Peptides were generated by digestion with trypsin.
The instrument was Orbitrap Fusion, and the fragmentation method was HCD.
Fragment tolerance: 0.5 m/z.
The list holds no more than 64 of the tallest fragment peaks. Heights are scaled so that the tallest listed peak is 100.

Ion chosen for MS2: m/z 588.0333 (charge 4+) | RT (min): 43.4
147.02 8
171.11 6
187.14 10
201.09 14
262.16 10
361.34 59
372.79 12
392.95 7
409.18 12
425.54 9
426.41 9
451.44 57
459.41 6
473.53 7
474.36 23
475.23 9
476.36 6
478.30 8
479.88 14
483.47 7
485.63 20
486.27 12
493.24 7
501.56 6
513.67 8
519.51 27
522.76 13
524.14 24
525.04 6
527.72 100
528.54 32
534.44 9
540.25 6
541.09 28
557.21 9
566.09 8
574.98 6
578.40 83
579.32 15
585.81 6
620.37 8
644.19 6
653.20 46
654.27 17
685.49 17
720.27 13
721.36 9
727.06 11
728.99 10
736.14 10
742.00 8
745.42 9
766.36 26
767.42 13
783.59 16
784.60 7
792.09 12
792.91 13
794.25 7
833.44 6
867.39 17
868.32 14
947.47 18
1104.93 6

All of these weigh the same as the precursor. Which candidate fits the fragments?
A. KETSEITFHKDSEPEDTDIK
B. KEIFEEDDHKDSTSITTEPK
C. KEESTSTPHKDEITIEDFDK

Choice C (KEESTSTPHKDEITIEDFDK). Matched b and y ions by option: 7 for A, 7 for B and 18 for C.

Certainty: near certain
Peaks accounted for:
- 147.02: y(1) +K
- 262.16: y(2) +D
- 409.18: y(3) +F
- 524.14: y(4) +D
- 653.20: y(5) +E
- 766.36: y(6) +I
- 867.39: y(7) +T
- 794.25: y(13)(2+)
- 474.36: b(4)
- 685.49: b(12)(2+)
- 742.00: b(13)(2+) +I
- 557.21: b(5)-18
- 644.19: b(6)-18
- 783.59: b(14)-18(2+)
- 451.44: b(12)-18(3+) or y(11)(3+)
- 745.42: y(12)(2+) or b(7)-18
- 475.23: b(4) isotope
- 525.04: y(4) isotope
- 654.27: y(5) isotope
- 767.42: y(6) isotope